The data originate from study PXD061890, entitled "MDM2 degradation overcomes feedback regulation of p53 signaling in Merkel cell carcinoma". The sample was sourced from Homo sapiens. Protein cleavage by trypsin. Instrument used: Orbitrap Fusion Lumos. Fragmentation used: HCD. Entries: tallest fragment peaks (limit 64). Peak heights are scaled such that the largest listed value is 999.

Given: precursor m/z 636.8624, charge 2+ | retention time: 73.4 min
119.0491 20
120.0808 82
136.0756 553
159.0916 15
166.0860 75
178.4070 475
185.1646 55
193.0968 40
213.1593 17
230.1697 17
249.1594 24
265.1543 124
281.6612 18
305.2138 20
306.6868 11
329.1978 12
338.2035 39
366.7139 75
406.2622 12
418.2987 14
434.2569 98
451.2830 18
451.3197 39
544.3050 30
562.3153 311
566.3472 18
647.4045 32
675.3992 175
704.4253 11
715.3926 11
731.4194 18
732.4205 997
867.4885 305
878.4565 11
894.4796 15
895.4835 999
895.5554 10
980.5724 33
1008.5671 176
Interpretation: (tmtpro)-EQLGYIVF - 99%
Modifications: a TMTpro tag on the N-terminus
Calculated monoisotopic mass: 1271.7086 Da
Matched intensity: 82%
Source protein: Insulin-degrading enzyme (IDE, P14735)
Position in protein: 827-834
Measured neutral mass: 1271.710 Da
Fragment annotation: 166.0860 [y1]; 265.1543 [y2]; 434.2569 [b1]; 562.3153 [b2]; 675.3992 [b3]; 732.4205 [b4]; 895.4835 [b5]; 1008.5671 [b6]; 544.3050 [b2-18]; 715.3926 [b4-17]; 878.4565 [b5-17]; 406.2622 [a1]; 647.4045 [a3]; 704.4253 [a4]; 867.4885 [a5]; 980.5724 [a6]; 185.1646 [int(IV-28)]; 213.1593 [int(IV)]; 120.0808 [imm. F]; 136.0756 [imm. Y]; 305.2138 [whole tag]